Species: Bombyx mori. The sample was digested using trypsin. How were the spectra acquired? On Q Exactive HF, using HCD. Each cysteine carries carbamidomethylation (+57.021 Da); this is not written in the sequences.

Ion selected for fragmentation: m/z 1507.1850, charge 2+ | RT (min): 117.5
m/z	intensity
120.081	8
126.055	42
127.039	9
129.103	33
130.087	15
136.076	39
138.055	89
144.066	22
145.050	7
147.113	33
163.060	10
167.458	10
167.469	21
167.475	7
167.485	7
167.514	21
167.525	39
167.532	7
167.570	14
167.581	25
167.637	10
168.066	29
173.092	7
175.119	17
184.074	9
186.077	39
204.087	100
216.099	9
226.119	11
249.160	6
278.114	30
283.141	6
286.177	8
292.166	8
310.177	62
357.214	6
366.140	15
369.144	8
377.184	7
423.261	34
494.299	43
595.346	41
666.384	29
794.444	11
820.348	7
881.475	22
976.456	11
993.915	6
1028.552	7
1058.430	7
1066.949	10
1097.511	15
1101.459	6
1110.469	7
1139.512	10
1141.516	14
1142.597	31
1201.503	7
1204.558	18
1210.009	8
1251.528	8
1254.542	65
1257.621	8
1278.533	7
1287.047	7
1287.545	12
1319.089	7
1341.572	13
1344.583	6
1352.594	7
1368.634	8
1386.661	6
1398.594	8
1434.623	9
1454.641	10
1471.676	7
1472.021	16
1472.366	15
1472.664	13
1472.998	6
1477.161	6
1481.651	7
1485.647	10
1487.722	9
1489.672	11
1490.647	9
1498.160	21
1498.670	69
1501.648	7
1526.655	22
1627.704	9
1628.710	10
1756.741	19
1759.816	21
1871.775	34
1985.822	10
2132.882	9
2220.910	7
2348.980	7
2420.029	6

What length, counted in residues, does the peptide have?
The peptide has 27 residues.

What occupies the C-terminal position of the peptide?
Lysine, symbol K.

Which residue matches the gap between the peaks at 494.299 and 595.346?
Gap 101.047: threonine (T), residue mass 101.048.

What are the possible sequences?
YNVGGDVDRYDSGQTEDNFSQATALYK
Est. probability: 99%

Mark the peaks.
120.081 Imm-F, 129.103 y1-H2O+, 130.087 y1-NH3+, 136.076 Imm-Y, 147.113 y1+, 173.092 internal AT, 216.099 internal SQ, 278.114 b2+, 286.177 internal TAL, 292.166 y2-H2O+, 310.177 y2+, 357.214 internal ATAL, 377.184 b3+, 423.261 y3+, 494.299 y4+, 595.346 y5+, 666.384 y6+, 794.444 y7+, 820.348 b8+, 881.475 y8+, 976.456 b9+, 1028.552 y9+, 1058.430 b19-NH3++, 1066.949 b19++, 1097.511 y19++, 1101.459 b20-H2O++, 1110.469 b20++, 1139.512 b10+, 1142.597 y10+, 1201.503 b22-NH3++, 1204.558 y21++, 1210.009 b22++, 1251.528 b23-H2O++, 1254.542 b11+, 1257.621 y11+, 1287.047 b24-H2O++, 1287.545 b24-NH3++, 1319.089 y24++, 1341.572 b12+, 1352.594 b25++, 1368.634 y25++, 1386.661 y12+, 1398.594 b13+, 1498.670 p-NH3++, 1526.655 b14+, 1627.704 b15+, 1628.710 b15+ 13C, 1756.741 b16+, 1759.816 y16+, 1871.775 b17+, 1985.822 b18+, 2132.882 b19+

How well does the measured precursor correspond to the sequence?
Error in ppm: +6.0 (calculated m/z 1507.1759).

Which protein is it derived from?
Catalase (CAT, Q68AP5), residues 422 to 448 (shared; other genes: 1).

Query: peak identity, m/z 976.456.
m/z 976.456 = b9+; the first 9 residues (YNVGGDVDR), charge 1+.

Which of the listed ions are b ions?
b2, b3, b8, b9, b10, b11, b12, b13, b14, b15, b16, b17, b18, b19, b20, b22 and b25.